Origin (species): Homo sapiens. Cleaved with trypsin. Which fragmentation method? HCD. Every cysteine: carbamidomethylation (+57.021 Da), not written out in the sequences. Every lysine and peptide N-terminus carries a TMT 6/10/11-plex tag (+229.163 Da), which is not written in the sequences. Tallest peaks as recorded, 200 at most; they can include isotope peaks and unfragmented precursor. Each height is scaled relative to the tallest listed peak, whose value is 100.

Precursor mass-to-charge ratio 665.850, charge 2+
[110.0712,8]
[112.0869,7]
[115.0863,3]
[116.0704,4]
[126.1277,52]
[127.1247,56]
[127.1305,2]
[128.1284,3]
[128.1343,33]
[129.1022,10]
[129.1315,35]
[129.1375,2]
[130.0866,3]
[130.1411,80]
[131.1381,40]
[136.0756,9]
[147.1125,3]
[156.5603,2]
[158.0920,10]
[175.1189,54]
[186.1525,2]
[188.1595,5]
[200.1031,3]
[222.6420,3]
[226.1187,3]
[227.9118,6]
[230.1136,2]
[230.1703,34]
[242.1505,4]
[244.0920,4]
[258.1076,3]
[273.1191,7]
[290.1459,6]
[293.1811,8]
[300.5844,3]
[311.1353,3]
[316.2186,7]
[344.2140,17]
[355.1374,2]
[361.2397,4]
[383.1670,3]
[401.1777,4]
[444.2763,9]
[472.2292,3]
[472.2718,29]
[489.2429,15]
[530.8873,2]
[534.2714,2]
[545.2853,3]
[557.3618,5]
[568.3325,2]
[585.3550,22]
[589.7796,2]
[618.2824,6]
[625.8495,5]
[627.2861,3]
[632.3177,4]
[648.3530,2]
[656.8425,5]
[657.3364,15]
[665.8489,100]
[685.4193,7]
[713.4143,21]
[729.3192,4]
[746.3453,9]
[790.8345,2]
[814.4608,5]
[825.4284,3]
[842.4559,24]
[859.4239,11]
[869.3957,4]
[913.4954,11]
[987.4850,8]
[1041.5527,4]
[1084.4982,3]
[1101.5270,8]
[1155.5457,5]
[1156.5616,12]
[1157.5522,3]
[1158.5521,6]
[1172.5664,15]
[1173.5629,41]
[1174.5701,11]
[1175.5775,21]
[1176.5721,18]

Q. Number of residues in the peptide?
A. 9 amino acid residues.

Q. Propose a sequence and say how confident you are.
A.
  NQLQEAQDR (0.99)

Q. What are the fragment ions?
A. 112.0869 R-NH3 immonium, 126.1277 tag reporter, 127.1247 tag reporter, 127.1305 tag reporter, 128.1284 tag reporter, 128.1343 tag reporter, 129.1315 tag reporter, 129.1375 tag reporter, 130.1411 tag reporter, 131.1381 tag reporter, 158.0920 y1-NH3, 175.1189 y1, 200.1031 AQ internal, 230.1136 QE-CO internal, 230.1703 intact tag, 242.1505 QL internal, 244.0920 QD internal, 258.1076 QE internal, 273.1191 y2-NH3, 290.1459 y2, 316.2186 a1, 344.2140 b1, 401.1777 y3-NH3, 444.2763 a2, 472.2718 b2, 489.2429 y4, 557.3618 a3, 568.3325 b3-NH3, 585.3550 b3, 618.2824 y5, 656.8425 precursor-H2O 2+, 657.3364 precursor-NH3 2+, 665.8489 precursor 2+, 685.4193 a4, 713.4143 b4, 729.3192 y6-NH3, 746.3453 y6, 814.4608 a5, 825.4284 b5-NH3, 842.4559 b5, 859.4239 y7, 913.4954 b6, 987.4850 y8, 1041.5527 b7